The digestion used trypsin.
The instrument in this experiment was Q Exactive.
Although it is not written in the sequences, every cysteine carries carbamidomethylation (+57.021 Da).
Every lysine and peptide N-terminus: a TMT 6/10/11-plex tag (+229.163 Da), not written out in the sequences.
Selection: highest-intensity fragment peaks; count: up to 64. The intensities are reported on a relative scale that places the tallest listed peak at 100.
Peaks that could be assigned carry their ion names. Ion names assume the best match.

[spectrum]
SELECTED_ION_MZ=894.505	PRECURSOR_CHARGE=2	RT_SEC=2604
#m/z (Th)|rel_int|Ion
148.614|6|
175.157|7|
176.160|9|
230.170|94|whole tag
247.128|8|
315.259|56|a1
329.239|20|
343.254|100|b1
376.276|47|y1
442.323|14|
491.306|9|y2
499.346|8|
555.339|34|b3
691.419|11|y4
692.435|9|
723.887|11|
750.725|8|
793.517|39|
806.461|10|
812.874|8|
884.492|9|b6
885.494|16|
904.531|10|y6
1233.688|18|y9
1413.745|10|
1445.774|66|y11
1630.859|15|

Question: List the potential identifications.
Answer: IPDLTDVNSIDK [secure]

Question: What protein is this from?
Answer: Gamma-aminobutyric acid receptor subunit beta-1 (Gabrb1, P50571), residues 440 to 451.

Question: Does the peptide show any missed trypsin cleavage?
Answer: It has none.